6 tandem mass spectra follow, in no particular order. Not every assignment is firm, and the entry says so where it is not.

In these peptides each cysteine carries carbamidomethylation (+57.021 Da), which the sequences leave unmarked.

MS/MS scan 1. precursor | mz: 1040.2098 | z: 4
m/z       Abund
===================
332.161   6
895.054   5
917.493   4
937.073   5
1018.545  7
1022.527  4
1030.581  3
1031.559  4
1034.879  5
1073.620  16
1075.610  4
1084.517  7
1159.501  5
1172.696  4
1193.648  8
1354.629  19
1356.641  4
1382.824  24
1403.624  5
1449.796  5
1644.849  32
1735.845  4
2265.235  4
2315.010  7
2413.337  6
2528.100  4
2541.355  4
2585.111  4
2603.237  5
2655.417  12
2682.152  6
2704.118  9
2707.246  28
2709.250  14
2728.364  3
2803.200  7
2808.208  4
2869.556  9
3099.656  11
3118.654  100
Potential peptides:
1) GMFHGGDSDSTGVMAGAWWGALHGFDGVPVGNYEEVEYR, 0.60
2) other, 0.40
Observed mass: 4156.810 Da
Peak identities: y(11) 1354.629

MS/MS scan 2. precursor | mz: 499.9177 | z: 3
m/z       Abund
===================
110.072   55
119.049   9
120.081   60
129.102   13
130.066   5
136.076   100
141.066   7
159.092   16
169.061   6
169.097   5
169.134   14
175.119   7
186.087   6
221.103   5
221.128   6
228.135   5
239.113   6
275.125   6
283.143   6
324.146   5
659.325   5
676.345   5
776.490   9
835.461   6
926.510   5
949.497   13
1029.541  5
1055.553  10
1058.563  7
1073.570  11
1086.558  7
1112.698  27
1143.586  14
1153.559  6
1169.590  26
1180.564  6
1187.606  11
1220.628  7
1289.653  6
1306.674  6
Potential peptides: no peptide assigned
Observed mass: 1496.731 Da

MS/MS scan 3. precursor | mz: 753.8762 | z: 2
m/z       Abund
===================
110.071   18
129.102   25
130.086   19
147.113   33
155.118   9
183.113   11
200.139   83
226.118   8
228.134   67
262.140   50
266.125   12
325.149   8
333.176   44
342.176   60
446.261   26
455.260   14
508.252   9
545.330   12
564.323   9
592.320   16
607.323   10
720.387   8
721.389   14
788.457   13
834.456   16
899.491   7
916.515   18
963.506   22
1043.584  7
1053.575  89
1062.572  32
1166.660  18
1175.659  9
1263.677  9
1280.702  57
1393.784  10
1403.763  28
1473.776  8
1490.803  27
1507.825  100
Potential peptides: unidentified
Observed mass: 1505.738 Da

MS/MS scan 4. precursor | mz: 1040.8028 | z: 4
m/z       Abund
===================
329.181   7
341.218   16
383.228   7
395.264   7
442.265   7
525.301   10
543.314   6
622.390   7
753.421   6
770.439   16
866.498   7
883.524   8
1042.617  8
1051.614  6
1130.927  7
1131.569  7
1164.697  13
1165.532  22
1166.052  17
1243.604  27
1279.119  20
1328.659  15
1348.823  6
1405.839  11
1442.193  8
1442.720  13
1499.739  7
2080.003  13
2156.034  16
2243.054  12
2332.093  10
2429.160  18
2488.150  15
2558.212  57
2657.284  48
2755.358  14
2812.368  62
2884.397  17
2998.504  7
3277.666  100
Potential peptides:
1) NILTTNILPAIIAGVVAGVSSGLILDNIHKAEESGNCEEK, 0.90
Bond coverage: 16 of 39
Observed mass: 4159.182 Da
Stretches of unproven order: N1-L3, N6-I7, P9-A10, V19-S20, G22-K40
Peak identities: y(32) 3277.666; y(27) 2812.368; y(23)^2 1243.604; y(24)^2 1279.119; y(22) 2429.160; b(3) 341.218; b(7) 770.439; y(19) 2156.034; y(25)^2 1328.659; y(26) 2755.358; b(11) 1164.697; y(20) 2243.054; b(14) 1405.839; b(5)-H2O 525.301; b(8) 883.524; y(28)^2 1442.193; y(33)^3 1130.927; int(ILPA) 395.264; b(4) 442.265; int(TNI) 329.181; b(8)-NH3 866.498; b(7)-NH3 753.421; b(13) 1348.823; b(5) 543.314; b(10) 1051.614

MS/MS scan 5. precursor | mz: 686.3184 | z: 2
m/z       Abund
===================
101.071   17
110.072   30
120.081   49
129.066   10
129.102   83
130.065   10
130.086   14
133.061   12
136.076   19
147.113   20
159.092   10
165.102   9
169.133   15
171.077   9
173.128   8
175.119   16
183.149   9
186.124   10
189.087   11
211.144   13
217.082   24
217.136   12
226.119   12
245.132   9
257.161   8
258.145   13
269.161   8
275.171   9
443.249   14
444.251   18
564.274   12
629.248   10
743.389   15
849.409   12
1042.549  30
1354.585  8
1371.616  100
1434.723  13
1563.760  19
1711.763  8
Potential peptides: not identified
Observed mass: 1370.622 Da

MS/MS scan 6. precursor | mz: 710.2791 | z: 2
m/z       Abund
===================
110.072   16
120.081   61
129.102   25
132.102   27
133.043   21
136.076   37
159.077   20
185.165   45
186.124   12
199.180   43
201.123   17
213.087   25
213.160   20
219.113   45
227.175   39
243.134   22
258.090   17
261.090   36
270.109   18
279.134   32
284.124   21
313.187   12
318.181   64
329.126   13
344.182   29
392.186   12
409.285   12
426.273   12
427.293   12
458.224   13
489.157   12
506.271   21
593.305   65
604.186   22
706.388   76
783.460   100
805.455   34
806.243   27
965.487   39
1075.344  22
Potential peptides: unknown
Observed mass: 1418.544 Da

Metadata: Sample from Nematostella vectensis. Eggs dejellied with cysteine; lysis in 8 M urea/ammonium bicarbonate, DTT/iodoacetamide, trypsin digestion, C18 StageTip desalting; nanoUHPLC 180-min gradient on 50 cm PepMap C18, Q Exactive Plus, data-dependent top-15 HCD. Digested with trypsin. Multiply charged fragments may be listed at their singly charged m/z, since the data were charge-deconvoluted.